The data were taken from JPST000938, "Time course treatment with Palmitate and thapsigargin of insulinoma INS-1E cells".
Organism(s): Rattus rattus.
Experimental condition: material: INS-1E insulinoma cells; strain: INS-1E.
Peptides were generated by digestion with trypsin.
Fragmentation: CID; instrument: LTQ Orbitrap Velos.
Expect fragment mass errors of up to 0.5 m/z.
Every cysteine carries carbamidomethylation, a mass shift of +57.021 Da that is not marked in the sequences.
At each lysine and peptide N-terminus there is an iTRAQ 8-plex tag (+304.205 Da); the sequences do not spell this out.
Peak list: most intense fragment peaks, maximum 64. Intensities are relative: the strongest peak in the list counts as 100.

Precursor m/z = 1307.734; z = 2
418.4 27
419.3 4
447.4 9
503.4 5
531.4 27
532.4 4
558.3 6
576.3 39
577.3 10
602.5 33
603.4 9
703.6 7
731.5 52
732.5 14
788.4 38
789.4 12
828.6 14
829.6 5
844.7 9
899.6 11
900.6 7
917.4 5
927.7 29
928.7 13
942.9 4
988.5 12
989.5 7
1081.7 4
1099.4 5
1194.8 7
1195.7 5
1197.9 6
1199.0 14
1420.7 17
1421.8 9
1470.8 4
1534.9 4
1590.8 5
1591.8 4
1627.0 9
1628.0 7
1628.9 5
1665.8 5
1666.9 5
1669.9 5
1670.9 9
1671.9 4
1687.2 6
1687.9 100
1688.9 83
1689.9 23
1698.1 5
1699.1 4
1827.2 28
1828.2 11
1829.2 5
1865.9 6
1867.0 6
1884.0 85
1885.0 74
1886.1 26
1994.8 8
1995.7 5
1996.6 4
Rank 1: LLAEPVPGIKAEPDESNAR, probability 99%
Elemental formula: C101[13C]14H192N30[15N]2O36
Matched intensity: 87%
Cleavages seen: 14 of 18
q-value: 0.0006
Neutral mass: 2613.453 Da
Order not shown by the fragments: P13-D14, S16-R19
Marked peaks:
| m/z | ion |
|---|---|
| 447.4 | y(4) |
| 576.3 | y(5) |
| 788.4 | y(7) |
| 917.4 | y(8) |
| 988.5 | y(9) |
| 1420.7 | y(10) |
| 1590.8 | y(12) |
| 1687.9 | y(13) |
| 844.7 | y(13)++ |
| 1884.0 | y(15) |
| 942.9 | y(15)++ |
| 1099.4 | y(18)++ |
| 418.4 | b(1) |
| 531.4 | b(2) |
| 602.5 | b(3) |
| 731.5 | b(4) |
| 828.6 | b(5) |
| 927.7 | b(6) |
| 1081.7 | b(8) |
| 1194.8 | b(9) |
| 1627.0 | b(10) |
| 1698.1 | b(11) |
| 1827.2 | b(12) |
| 558.3 | y(5)-H2O |
| 1669.9 | y(13)-H2O |
| 1670.9 | y(13)-NH3 |
| 1865.9 | y(15)-H2O |
| 503.4 | a(2) |
| 703.6 | a(4) |
| 899.6 | a(6) |
| 419.3 | b(1) iso1 |
| 532.4 | b(2) iso1 |
| 577.3 | y(5) iso1 |
| 603.4 | b(3) iso1 |
| 732.5 | b(4) iso1 |
| 789.4 | y(7) iso1 |
| 829.6 | b(5) iso1 |
| 928.7 | b(6) iso1 |
| 989.5 | y(9) iso1 |
| 1195.7 | b(9) iso1 |
| 1421.8 | y(10) iso1 |
| 1591.8 | y(12) iso1 |
| 1628.0 | b(10) iso1 |
| 1671.9 | y(13)-NH3 iso1 |
| 1688.9 | y(13) iso1 |
| 1699.1 | b(11) iso1 |
| 1828.2 | b(12) iso1 |
| 1885.0 | y(15) iso1 |